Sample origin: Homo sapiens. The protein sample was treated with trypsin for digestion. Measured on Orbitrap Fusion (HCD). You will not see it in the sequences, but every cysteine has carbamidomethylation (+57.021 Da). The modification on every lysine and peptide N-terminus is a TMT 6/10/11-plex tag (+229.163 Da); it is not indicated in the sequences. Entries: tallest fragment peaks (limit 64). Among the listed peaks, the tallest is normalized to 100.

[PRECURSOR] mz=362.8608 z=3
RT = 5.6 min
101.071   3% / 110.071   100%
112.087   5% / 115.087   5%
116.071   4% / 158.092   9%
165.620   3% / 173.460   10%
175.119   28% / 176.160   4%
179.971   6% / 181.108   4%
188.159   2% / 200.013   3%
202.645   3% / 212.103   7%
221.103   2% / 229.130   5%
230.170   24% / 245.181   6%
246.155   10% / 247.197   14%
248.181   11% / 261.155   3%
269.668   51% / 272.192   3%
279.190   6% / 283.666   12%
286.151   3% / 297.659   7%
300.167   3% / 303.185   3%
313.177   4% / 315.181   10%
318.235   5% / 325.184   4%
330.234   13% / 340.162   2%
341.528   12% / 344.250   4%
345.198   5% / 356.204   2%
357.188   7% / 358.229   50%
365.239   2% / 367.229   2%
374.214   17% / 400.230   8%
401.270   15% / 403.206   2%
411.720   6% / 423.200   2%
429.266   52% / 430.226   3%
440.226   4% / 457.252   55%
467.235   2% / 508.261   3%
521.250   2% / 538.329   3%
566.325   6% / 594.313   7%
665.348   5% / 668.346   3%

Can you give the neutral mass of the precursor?
With 1.00728 as the proton mass, (m/z − 1.00728) × 3 = 1085.561 Da.

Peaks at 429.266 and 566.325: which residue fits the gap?
The distance between the peaks is 137.059, which fits the residue mass of histidine (H), 137.059.

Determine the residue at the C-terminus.
R, that is, arginine.

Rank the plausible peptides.
QAHM[+15.9949]QAR (99%)

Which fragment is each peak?
110.071 → Imm-H
457.252 → y4-CH4SO+
429.266 → b2+
358.229 → b1+
175.119 → y1+
230.170 → intact tag
374.214 → y3+
401.270 → a2+
330.234 → a1+
283.666 → b3++
341.528 → parent-CH4SO+++
246.155 → y2+
158.092 → y1-NH3+
594.313 → y5-CH4SO+
566.325 → b3+
112.087 → Imm-R-NH3
229.130 → y2-NH3+
665.348 → y6-CH4SO+
101.071 → Imm-Q
538.329 → a3+
356.204 → y3-H2O+
521.250 → y4+